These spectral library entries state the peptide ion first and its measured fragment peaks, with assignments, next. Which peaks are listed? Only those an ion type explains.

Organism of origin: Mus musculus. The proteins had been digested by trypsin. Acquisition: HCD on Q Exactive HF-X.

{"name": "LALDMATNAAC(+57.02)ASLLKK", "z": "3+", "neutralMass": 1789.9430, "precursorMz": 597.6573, "mz_values": [104.053, 129.103, 130.087, 133.043, 147.113, 157.134, 185.129, 275.209, 300.154, 538.302, 588.825, 624.344, 689.863, 747.377, 795.409, 803.919, 819.470, 839.442, 890.515, 961.549, 1075.594, 1176.645], "intensity_values": [133, 719, 147, 151, 360, 999, 836, 128, 146, 115, 317, 315, 274, 496, 120, 447, 361, 232, 350, 249, 279, 240], "label": ["imm. M", "y_1-H2O+", "y_1-NH3+", "imm. C(cam)", "y_1+", "a_2+", "b_2+", "y_2+", "int(ALD)", "y_10++", "y_11++", "y_12++", "y_13++", "y_14++", "y_15-NH3++", "y_15++", "y_7+", "y_16++", "y_8+", "y_9+", "y_10+", "y_11+"]}
Est. probability: 99%

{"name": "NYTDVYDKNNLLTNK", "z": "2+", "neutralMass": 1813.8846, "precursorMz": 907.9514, "mz_values": [129.102, 130.086, 136.076, 147.113, 244.130, 250.119, 261.156, 278.114, 316.151, 345.178, 362.204, 379.163, 380.149, 475.286, 476.178, 494.189, 565.265, 576.232, 588.373, 593.260, 661.360, 702.416, 718.870, 760.390, 760.884, 769.393, 816.454, 850.930, 851.432, 899.441, 944.555, 1059.582, 1205.611, 1222.644, 1321.702, 1340.619, 1436.745, 1453.706, 1537.792], "intensity_values": [412, 91, 232, 268, 131, 999, 499, 694, 153, 83, 697, 198, 78, 267, 105, 511, 161, 110, 113, 187, 147, 79, 83, 78, 106, 456, 153, 109, 184, 515, 286, 291, 96, 630, 139, 108, 205, 91, 254], "label": ["y_1-H2O+", "y_1-NH3+", "imm. Y", "y_1+", "y_2-NH3+", "a_2+", "y_2+", "b_2+", "int(TDV)", "y_3-NH3+", "y_3+", "b_3+", "int(YTD)", "y_4+", "b_4-H2O+", "b_4+", "a_5+", "b_5-NH3+", "y_5+", "b_5+", "y_11++", "y_6+", "y_12++", "y_13-H2O++", "y_13-NH3++", "y_13++", "y_7+", "y_14++", "y_14++ iso1", "p-NH3++", "y_8+", "y_9+", "y_10-NH3+", "y_10+", "y_11+", "b_11+", "y_12+", "b_12+", "y_13+"]}
Est. probability: 99%

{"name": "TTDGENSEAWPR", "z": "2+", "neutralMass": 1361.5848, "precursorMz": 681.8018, "mz_values": [102.055, 158.093, 175.106, 175.121, 185.092, 203.103, 217.082, 255.144, 256.093, 272.172, 274.102, 300.120, 302.099, 318.131, 375.151, 458.251, 504.197, 529.289, 658.331, 745.364, 841.399, 842.385, 859.408, 988.458, 1045.470, 1142.481, 1143.474, 1160.497], "intensity_values": [72, 69, 460, 198, 203, 496, 93, 54, 64, 999, 68, 224, 116, 67, 76, 290, 86, 283, 274, 410, 53, 67, 631, 148, 471, 58, 81, 775], "label": ["imm. E", "y_1-NH3+", "a_2+", "y_1+", "b_2-H2O+", "b_2+", "int(TD)", "y_2-NH3+", "int(TDG-H2O)", "y_2+", "int(TDG)", "b_3-H2O+", "int(DGE)", "b_3+", "b_4+", "y_3+", "b_5+", "y_4+", "y_5+", "y_6+", "y_7-H2O+", "y_7-NH3+", "y_7+", "y_8+", "y_9+", "y_10-H2O+", "y_10-NH3+", "y_10+"]}
Est. probability: 99%

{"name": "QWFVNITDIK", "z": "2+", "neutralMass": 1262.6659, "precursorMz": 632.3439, "mz_values": [101.072, 120.081, 129.103, 130.087, 147.113, 159.092, 197.130, 200.140, 215.139, 228.135, 260.198, 287.151, 297.135, 298.117, 315.146, 361.188, 375.226, 444.207, 445.189, 462.215, 476.273, 543.276, 544.259, 589.356, 623.336, 657.318, 686.378, 703.401, 771.388, 802.466, 949.537, 986.473], "intensity_values": [51, 999, 422, 92, 330, 111, 55, 65, 94, 83, 396, 285, 186, 126, 82, 67, 84, 118, 226, 54, 209, 76, 67, 122, 477, 79, 55, 481, 57, 338, 382, 223], "label": ["a_1+", "imm. F", "y_1-H2O+", "y_1-NH3+", "y_1+", "imm. W", "int(IT-H2O)", "int(NI-CO)", "int(IT)", "int(NI)", "y_2+", "a_2+", "b_2-H2O+", "b_2-NH3+", "b_2+", "int(FVN)", "y_3+", "b_3-H2O+", "b_3-NH3+", "b_3+", "y_4+", "b_4-H2O+", "b_4-NH3+", "y_5+", "p-H2O++", "b_5-H2O+", "y_6-NH3+", "y_6+", "b_6-NH3+", "y_7+", "y_8+", "b_8-H2O+"]}
Est. probability: 99%